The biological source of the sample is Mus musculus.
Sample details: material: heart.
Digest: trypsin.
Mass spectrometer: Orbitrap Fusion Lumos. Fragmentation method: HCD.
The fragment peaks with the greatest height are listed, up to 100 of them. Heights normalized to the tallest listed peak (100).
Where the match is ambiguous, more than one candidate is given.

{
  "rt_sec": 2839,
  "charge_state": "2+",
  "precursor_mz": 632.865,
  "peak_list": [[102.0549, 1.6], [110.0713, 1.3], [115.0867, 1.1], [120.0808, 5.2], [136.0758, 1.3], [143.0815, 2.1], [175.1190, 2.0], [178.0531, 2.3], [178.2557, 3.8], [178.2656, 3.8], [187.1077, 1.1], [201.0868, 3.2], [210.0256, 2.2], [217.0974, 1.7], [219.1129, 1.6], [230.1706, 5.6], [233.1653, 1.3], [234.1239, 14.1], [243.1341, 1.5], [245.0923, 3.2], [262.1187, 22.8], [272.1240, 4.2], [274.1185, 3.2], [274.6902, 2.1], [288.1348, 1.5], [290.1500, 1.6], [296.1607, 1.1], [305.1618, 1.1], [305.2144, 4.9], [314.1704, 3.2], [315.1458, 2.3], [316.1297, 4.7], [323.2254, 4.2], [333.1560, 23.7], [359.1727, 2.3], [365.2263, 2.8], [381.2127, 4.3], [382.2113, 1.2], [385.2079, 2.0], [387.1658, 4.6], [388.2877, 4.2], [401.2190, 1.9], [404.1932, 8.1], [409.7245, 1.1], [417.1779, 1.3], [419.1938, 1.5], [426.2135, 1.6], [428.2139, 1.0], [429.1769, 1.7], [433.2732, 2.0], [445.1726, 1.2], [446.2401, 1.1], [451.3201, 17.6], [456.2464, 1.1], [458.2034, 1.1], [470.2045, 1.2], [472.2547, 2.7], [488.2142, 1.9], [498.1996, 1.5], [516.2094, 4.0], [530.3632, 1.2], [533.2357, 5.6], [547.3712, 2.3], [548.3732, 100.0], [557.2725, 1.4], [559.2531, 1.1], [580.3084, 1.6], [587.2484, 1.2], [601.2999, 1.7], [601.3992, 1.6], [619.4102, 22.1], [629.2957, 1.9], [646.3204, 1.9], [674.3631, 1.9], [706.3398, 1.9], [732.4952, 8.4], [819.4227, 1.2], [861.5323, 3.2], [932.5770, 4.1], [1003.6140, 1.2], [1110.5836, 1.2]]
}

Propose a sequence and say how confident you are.
#1 NFAAELAPK[TMTpro] [0.99]

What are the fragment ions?
* 102.0549 = E immonium
* 115.0867 = internal AA-CO
* 120.0808 = F immonium
* 143.0815 = internal AA
* 201.0868 = internal AE
* 219.1129 = internal FA
* 234.1239 = a2
* 243.1341 = internal EL
* 245.0923 = b2-NH3
* 262.1187 = b2
* 272.1240 = internal AAE
* 290.1500 = internal FAA
* 296.1607 = internal AEL-H2O
* 305.1618 = a3
* 305.2144 = cleaved tag
* 314.1704 = internal AEL
* 315.1458 = b3-H2O
* 316.1297 = b3-NH3
* 333.1560 = b3
* 385.2079 = internal AAEL
* 387.1658 = b4-NH3
* 404.1932 = b4
* 419.1938 = internal FAAE
* 451.3201 = y1
* 516.2094 = b5-NH3
* 530.3632 = y2-H2O
* 533.2357 = b5
* 548.3732 = y2
* 601.3992 = y3-H2O
* 619.4102 = y3
* 629.2957 = b6-NH3
* 646.3204 = b6
* 732.4952 = y4
* 861.5323 = y5
* 932.5770 = y6
* 1003.6140 = y7

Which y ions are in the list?
y1, y2, y3, y4, y5, y6 and y7.

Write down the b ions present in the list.
b2, b3, b4, b5 and b6.

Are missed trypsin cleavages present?
No.